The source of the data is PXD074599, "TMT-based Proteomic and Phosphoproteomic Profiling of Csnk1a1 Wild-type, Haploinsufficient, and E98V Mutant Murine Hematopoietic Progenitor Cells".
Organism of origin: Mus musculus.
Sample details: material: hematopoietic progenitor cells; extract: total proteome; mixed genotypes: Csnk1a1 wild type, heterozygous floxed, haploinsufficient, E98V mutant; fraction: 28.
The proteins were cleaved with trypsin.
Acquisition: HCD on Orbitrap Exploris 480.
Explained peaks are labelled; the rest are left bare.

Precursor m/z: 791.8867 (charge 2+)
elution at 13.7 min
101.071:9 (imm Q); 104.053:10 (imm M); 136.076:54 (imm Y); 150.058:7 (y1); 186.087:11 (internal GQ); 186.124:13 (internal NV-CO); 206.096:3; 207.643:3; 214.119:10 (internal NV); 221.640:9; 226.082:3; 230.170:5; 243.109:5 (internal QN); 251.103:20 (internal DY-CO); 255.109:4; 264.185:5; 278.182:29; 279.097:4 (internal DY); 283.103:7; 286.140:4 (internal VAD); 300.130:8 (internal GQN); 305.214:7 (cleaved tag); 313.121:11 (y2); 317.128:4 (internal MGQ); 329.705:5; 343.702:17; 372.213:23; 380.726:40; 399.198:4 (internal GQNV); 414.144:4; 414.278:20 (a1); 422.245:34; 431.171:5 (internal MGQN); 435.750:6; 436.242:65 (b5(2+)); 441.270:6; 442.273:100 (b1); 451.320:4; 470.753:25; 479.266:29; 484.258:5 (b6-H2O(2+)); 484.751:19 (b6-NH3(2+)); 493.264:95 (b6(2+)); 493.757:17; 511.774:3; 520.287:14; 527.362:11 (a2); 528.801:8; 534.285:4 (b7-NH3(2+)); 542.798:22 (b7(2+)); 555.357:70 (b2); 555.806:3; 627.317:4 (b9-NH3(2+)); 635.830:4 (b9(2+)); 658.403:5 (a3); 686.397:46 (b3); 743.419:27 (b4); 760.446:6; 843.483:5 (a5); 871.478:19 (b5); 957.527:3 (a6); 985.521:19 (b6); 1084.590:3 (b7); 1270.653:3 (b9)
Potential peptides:
- [TMTpro]-HIMGQNVADYM | confident
Mods: a TMTpro tag on the N-terminus; Cleavages seen: 9 of 10; Protein's organism: Mus musculus; Observed mass: 1581.759 Da; Peptide ends: one end was not made by the enzyme